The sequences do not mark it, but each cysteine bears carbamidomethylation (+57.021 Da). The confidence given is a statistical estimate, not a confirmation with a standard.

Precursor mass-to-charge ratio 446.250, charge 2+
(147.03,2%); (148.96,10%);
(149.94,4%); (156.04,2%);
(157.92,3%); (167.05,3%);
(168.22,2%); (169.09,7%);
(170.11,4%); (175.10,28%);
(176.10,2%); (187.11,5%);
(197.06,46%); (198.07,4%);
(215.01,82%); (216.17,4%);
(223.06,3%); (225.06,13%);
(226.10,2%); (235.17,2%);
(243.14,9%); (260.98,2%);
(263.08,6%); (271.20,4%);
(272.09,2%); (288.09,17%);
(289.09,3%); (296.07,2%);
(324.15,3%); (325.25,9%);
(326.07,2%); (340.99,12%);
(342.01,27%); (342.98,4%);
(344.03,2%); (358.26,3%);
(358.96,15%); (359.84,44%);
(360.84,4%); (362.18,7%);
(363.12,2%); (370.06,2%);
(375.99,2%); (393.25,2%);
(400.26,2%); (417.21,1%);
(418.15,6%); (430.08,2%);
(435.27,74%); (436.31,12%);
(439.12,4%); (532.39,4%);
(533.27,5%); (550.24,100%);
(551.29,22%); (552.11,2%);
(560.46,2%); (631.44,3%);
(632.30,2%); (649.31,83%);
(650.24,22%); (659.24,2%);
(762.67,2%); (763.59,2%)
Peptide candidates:
1. EIVDFLR [confident]
Modifications: none
Chemical formula: C41H66N10O12
Calculated mass: 890.4862 Da
Share of listed intensity explained: 69%
Bond coverage: 5 of 6
Order not fixed by the main ion series: E1-I2
Peaks accounted for: y1 175.10; a2 215.01; b2-H2O 225.06; b2 243.14; y2-NH3 271.20; y2 288.09; b3-H2O 324.15; y5++ 325.25; b3 342.01; y3-NH3 418.15; y3 435.27; y3 13C 436.31; b4-H2O 439.12; y4-NH3 533.27; y4 550.24; y4 13C 551.29; y5-H2O 631.44; y5 649.31; y5 13C 650.24

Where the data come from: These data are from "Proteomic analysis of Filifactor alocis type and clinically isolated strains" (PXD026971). The material is from Filifactor alocis. Plate-grown cells (FAA, anaerobic, 3 days) suspended in PBS, digested with PreOmics iST kit; nano-LC C18 (EASY-Spray) 110 min gradient, Orbitrap Fusion DDA, HCD ion trap MS/MS; pooled reference sample for Progenesis label-free quantification. The protein sample was treated with trypsin for digestion. Acquisition: HCD on Orbitrap Fusion. Fragment tolerance: 0.5 m/z.